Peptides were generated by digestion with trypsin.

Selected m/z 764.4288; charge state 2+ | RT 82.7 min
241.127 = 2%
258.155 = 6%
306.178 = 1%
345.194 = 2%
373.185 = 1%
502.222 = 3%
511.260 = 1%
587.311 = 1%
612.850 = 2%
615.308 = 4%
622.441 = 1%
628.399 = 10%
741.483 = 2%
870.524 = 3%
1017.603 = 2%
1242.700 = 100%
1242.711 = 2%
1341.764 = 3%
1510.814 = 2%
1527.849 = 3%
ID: WVPGAFEIPLIASK
Assignment confidence: probable, 90%
Formula: C75H114N16O18 | Intensity explained: 25% | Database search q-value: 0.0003 | Observed mass: 1526.843 Da
Peak labels:
241.127 = 2% "?"
258.155 = 6% "a2"
306.178 = 1% "?"
345.194 = 2% "?"
373.185 = 1% "internal PGAF"
502.222 = 3% "?"
511.260 = 1% "b5"
587.311 = 1% "?"
612.850 = 2% "y12-H2O 2+"
615.308 = 4% "internal PGAFEI"
622.441 = 1% "?"
628.399 = 10% "y6"
741.483 = 2% "y7"
870.524 = 3% "y8"
1017.603 = 2% "y9"
1242.700 = 100% "?"
1242.711 = 2% "y12"
1341.764 = 3% "y13"
1510.814 = 2% "?"
1527.849 = 3% "prec"